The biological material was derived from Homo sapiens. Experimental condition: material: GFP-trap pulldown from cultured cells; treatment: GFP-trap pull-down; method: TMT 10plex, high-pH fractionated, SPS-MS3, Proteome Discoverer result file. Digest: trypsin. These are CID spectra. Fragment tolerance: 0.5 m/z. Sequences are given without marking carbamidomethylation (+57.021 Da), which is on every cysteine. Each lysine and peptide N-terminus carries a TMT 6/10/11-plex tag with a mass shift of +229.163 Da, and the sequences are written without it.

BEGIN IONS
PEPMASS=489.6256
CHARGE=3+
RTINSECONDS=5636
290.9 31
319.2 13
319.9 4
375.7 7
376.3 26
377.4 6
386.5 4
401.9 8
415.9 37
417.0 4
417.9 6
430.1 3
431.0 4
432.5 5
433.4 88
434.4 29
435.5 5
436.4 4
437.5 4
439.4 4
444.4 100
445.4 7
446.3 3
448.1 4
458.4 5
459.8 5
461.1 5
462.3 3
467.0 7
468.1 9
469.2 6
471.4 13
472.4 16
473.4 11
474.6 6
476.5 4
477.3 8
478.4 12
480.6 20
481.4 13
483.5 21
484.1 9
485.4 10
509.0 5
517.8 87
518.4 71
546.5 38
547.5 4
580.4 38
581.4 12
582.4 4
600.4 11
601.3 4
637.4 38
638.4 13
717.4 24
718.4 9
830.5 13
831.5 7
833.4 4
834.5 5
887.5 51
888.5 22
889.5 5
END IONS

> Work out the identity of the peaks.
444.4,b7^2
433.4,y2
517.8,b8^2
887.5,b7
580.4,y3
546.5,b9^2
637.4,y4
415.9,b6^2
290.9,y3^2
434.4,y2 M+1
376.3,y1
717.4,b5
888.5,b7 M+1
830.5,b6
319.2,y4^2
638.4,y4 M+1
581.4,y3 M+1
718.4,b5 M+1
831.5,b6 M+1
377.4,y1 M+1

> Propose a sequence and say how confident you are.
#1 ASLSEIGFGK 0.99